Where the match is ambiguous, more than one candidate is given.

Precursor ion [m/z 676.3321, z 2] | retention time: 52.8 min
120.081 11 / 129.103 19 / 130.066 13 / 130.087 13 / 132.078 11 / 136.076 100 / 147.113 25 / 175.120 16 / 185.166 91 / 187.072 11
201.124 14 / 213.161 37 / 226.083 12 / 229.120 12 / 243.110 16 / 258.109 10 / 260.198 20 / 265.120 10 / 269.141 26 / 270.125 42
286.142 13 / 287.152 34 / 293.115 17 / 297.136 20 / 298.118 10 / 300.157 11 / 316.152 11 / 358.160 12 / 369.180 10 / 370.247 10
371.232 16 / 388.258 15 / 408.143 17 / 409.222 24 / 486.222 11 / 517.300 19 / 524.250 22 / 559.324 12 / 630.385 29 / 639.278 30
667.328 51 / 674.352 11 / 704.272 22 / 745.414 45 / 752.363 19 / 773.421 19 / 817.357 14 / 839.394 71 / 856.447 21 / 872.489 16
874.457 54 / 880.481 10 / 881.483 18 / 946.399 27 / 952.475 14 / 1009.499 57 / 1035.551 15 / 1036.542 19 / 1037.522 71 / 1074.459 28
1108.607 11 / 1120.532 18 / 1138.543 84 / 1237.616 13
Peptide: QWYEDLEQIK
Confidence in the match: 99%
Modified residues: none
Formula: C62H90N14O20
Calculated mass: 1350.6456 Da
Precursor mass error: +3.0 ppm
Cleavages seen: 8 of 9
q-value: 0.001
Stretches of unproven order: Q1-W2
Fragment assignments:
120.081 11 [?] / 129.103 19 [y1-H2O] / 130.066 13 [?] / 130.087 13 [y1-NH3] / 132.078 11 [?] / 136.076 100 [imm(Y)] / 147.113 25 [y1] / 175.120 16 [?] / 185.166 91 [?] / 187.072 11 [?]
201.124 14 [int(DL-CO)] / 213.161 37 [?] / 226.083 12 [?] / 229.120 12 [int(DL)] / 243.110 16 [?] / 258.109 10 [int(EQ)] / 260.198 20 [y2] / 265.120 10 [int(YE-CO)] / 269.141 26 [?] / 270.125 42 [?]
286.142 13 [?] / 287.152 34 [a2] / 293.115 17 [int(YE)] / 297.136 20 [b2-H2O] / 298.118 10 [b2-NH3] / 300.157 11 [?] / 316.152 11 [?] / 358.160 12 [int(EDL)] / 369.180 10 [?] / 370.247 10 [y3-H2O]
371.232 16 [y3-NH3] / 388.258 15 [y3] / 408.143 17 [int(YED)] / 409.222 24 [?] / 486.222 11 [int(DLEQ)] / 517.300 19 [y4] / 524.250 22 [?] / 559.324 12 [?] / 630.385 29 [y5] / 639.278 30 [?]
667.328 51 [p-H2O²⁺] / 674.352 11 [?] / 704.272 22 [b5-H2O] / 745.414 45 [y6] / 752.363 19 [?] / 773.421 19 [?] / 817.357 14 [b6-H2O] / 839.394 71 [?] / 856.447 21 [y7-H2O] / 872.489 16 [?]
874.457 54 [y7] / 880.481 10 [?] / 881.483 18 [?] / 946.399 27 [b7-H2O] / 952.475 14 [?] / 1009.499 57 [?] / 1035.551 15 [?] / 1036.542 19 [?] / 1037.522 71 [y8] / 1074.459 28 [b8-H2O]
1108.607 11 [?] / 1120.532 18 [?] / 1138.543 84 [?] / 1237.616 13 [?]

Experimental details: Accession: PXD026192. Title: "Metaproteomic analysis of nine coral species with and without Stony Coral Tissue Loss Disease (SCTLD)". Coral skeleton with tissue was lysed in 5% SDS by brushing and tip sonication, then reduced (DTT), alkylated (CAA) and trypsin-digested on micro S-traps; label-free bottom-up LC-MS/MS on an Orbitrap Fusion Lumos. Sample details: organism: Colpophyllia natans; material: coral nubbin (tissue with skeleton). The sample was digested using trypsin. The spectra were recorded on Orbitrap Fusion Lumos.